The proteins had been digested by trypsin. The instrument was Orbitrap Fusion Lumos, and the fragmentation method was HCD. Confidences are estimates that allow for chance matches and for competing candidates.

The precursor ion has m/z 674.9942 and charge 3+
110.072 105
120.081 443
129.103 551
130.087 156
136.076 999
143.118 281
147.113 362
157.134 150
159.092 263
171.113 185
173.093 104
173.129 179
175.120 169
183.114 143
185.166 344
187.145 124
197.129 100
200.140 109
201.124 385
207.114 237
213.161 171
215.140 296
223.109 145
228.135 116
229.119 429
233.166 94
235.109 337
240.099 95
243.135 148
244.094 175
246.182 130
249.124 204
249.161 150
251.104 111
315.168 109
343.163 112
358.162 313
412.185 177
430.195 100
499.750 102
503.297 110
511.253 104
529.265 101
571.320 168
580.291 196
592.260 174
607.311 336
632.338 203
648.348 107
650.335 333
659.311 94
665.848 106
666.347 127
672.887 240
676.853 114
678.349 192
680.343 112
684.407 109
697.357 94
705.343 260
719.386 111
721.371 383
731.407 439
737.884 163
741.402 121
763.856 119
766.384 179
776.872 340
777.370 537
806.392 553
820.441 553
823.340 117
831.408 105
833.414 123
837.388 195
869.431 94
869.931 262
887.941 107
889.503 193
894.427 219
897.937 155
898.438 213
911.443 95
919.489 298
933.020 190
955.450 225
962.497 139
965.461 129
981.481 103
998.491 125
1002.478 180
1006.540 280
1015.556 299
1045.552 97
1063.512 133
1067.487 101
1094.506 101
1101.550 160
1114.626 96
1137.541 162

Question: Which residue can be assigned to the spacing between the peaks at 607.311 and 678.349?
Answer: Between the peaks lies a gap of 71.038, matching alanine (A), for which the residue mass is 71.037.

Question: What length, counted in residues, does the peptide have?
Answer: Residues: 18.

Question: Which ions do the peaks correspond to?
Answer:
- y1, 147.113
- y5, 607.311
- y6, 678.349
- y8, 894.427
- y9, 965.461
- y10, 1094.506
- y14^2+, 776.872
- y15^2+, 833.414
- y16^2+, 897.937
- y17^2+, 955.450
- b2, 229.119
- b3, 358.162
- y1-18, 129.103
- y1-17, 130.087
- a2, 201.124
- Imm-F, 120.081
- y14^2+ isotope, 777.370
- y16^2+ isotope, 898.438

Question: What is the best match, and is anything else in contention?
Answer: LDEIC(cam)GKIEASEAPESFK
Reliability: confident
Next best: none

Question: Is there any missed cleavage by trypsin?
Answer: 1, C-terminal to K7.

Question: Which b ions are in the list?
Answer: b2 and b3.

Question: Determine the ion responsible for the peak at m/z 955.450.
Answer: The identity of the m/z 955.450 peak is y17^2+: the last 17 residues (DEICGKIEASEAPESFK), charge 2+.